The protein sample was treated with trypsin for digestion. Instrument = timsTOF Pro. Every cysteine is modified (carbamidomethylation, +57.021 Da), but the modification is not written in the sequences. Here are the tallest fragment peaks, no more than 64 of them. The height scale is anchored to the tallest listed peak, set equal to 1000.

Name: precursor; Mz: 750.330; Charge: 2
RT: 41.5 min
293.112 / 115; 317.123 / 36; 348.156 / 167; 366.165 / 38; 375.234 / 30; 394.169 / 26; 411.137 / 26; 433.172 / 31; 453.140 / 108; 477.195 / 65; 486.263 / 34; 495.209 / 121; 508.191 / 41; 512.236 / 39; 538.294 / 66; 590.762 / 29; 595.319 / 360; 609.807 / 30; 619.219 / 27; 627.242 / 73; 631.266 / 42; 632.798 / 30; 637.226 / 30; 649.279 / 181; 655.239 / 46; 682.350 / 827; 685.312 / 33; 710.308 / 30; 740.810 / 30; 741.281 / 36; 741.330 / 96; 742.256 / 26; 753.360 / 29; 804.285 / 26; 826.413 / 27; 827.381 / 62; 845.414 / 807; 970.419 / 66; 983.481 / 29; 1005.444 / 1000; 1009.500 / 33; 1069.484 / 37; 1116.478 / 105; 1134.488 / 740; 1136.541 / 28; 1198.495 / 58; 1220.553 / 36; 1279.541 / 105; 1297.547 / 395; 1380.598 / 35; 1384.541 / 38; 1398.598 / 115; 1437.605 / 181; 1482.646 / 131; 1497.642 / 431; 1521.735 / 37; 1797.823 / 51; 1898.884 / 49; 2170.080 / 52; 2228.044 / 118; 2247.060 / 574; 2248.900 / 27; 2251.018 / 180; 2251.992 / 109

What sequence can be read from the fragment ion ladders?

The neutral mass calculated from the precursor m/z 750.330 and charge 2+ is 1498.645 Da.

Reading the y ions from the C-terminus, with water plus a proton (19.018) as the start:
y ion 375.234: +356.216 = residues left unassigned
y ion 538.294: +163.060 = Y
y ion 595.319: +57.025 = G
y ion 682.350: +87.031 = S
y ion 845.414: +163.064 = Y
y ion 1005.444: +160.030 = C(+57.02)
y ion 1134.488: +129.044 = E
y ion 1297.547: +163.059 = Y
y ion 1398.598: +101.051 = T
Mass difference, last y ion to MH+: 101.05 = T

b ions, from the N-terminus, starting at a proton (1.007):
b ion 366.165: +365.158 = residues left unassigned
b ion 495.209: +129.044 = E
b ion 655.239: +160.030 = C(+57.02)

Combined: TTYECYSGY[gap 356.216]. These steps give only the mass of each gap.

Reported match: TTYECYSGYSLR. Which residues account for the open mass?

- SLR: calculated 356.217, observed 356.216
The peptide's calculated mass is 1498.640 Da.

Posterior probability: 99%
Peaks accounted for:
int. YE	293.112
b(3)-H2O+	348.156
b(3)+	366.165
y(3)+	375.234
int. YEC	453.140
b(4)-H2O+	477.195
b(4)+	495.209
y(4)+	538.294
y(5)+	595.319
a(5)+	627.242
b(5)-H2O+	637.226
y(10)++	649.279
b(5)+	655.239
y(6)+	682.350
y(7)+	845.414
y(8)+	1005.444
y(9)-H2O+	1116.478
y(9)+	1134.488
y(10)-H2O+	1279.541
y(10)+	1297.547
y(11)-H2O+	1380.598
y(11)+	1398.598